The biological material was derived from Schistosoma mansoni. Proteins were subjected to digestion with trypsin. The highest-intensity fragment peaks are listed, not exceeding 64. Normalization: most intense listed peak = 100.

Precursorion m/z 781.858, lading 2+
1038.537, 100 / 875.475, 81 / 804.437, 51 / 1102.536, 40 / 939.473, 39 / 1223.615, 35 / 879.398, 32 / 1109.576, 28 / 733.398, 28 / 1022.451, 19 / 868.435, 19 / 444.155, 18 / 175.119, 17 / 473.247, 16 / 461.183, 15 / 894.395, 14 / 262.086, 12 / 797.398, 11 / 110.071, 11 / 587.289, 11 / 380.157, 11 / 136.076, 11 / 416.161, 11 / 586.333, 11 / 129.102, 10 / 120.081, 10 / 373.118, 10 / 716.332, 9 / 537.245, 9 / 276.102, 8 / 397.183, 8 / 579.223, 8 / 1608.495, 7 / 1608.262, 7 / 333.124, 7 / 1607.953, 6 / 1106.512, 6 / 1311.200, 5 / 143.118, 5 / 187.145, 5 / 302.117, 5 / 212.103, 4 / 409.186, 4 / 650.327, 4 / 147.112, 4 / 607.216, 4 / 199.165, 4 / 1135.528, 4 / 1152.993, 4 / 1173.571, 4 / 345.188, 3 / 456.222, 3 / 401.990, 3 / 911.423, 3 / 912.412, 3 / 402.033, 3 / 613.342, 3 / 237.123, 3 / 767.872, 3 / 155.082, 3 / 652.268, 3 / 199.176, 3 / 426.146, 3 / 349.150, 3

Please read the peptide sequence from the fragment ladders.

In neutral form, the 2+ precursor at m/z 781.858 has a mass of 1561.701 Da.

y series, C-terminal end first, starting from the mass of water plus a proton (19.018):
y1 175.119: +156.101 = R
y3 409.186: +234.067 = possibly M(+15.99) + S (order not shown)
y4 537.245: +128.059 = Q
y5 650.327: +113.082 = L/I
y6 797.398: +147.071 = F
y7 868.435: +71.037 = A
y8 939.473: +71.038 = A
y9 1102.536: +163.063 = Y
y10 1173.571: +71.035 = A
What is left from the last y ion to MH+: 389.14 = residues left unassigned

With a proton (1.007) as the starting point, the b ladder from the N-terminus reads:
b? 276.102: +275.095 = possibly M(+15.99) + Q (order not shown)
b? 461.183: +185.081 = possibly A + N, or G + Q (order not shown)

b 276.102 plus y 1173.571 differs from the neutral mass plus two protons by 114.04 = N

Putting the steps together: <275.095>NAYAAFLQ<234.067>R. This is not a full sequence. Mass does not tell L from I, so L stands for either.

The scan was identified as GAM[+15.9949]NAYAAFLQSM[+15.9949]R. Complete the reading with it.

- GAM[+15.9949]: calculated 275.094, observed 275.095
- SM[+15.9949]: calculated 234.067, observed 234.067
The peptide's calculated mass is 1561.702 Da.

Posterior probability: 0.99
Ion assignments: 175.119 y1 +R, 409.186 y3 +SM[+15.9949], 537.245 y4 +Q, 650.327 y5 +L, 797.398 y6 +F, 868.435 y7 +A, 939.473 y8 +A, 1102.536 y9 +Y, 1173.571 y10 +A, 587.289 y10++, 276.102 b3 +GAM[+15.9949], 461.183 b5 +NA, 345.188 y3-CH4SO, 473.247 y4-CH4SO, 586.333 y5-CH4SO, 733.398 y6-CH4SO, 804.437 y7-CH4SO, 875.475 y8-CH4SO, 1038.537 y9-CH4SO, 1109.576 y10-CH4SO, 1223.615 y11-CH4SO, 212.103 b3-CH4SO, 373.118 b4-NH3, 397.183 b5-CH4SO, 444.155 b5-NH3, 607.216 b6-NH3, 333.124 AM[+15.9949]N internal, 349.150 NAY internal, 120.081 imm. F, 136.076 imm. Y